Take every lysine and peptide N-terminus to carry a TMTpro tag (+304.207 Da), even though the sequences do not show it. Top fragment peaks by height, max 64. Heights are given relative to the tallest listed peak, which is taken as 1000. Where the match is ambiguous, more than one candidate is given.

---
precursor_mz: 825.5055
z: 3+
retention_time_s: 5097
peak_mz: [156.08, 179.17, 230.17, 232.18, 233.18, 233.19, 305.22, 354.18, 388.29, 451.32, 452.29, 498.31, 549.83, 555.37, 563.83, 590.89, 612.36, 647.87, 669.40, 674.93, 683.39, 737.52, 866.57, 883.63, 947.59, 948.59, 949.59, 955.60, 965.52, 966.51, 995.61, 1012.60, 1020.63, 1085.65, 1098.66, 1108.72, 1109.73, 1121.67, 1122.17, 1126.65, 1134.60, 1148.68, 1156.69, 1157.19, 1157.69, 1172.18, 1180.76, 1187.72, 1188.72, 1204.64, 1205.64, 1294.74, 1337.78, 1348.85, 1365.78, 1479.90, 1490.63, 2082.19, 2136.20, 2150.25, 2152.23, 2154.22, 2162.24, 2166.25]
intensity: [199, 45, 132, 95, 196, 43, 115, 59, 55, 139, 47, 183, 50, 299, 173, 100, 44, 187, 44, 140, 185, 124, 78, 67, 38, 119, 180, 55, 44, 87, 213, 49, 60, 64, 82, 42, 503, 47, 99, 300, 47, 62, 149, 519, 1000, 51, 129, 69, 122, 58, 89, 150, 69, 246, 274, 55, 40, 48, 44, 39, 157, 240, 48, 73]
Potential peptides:
1) KEEMPAAPEKK | 99%
Theoretical neutral mass: 2473.4721 Da
Backbone bonds with an ion: 9 of 10
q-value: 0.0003
Organism: Mus musculus
Neutral mass: 2473.495 Da
Peak annotations: 451.32 is y(1) +K | 883.63 is y(2) +K | 1109.73 is y(4) +PE | 555.37 is y(4)(2+) | 1180.76 is y(5) +A | 590.89 is y(5)(2+) | 1348.85 is y(7) +PA | 674.93 is y(7)(2+) | 1479.90 is y(8) +M | 737.52 is b(1) +K | 866.57 is b(2) +E | 995.61 is b(3) +E | 498.31 is b(3)(2+) | 1126.65 is b(4) +M | 563.83 is b(4)(2+) | 612.36 is b(5)(2+) +P | 1294.74 is b(6) +A | 647.87 is b(6)(2+) | 1365.78 is b(7) +A | 683.39 is b(7)(2+) | 1012.60 is b(10)(2+) +PEK | 1098.66 is a(4) | 1337.78 is a(7) | 305.22 is tag ion

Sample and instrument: Source species: Mus musculus. The sample: run type: fraction series; material: hippocampus; fraction: 1. Digestion: trypsin. Instrument used: Orbitrap Exploris 480. Fragmentation used: HCD.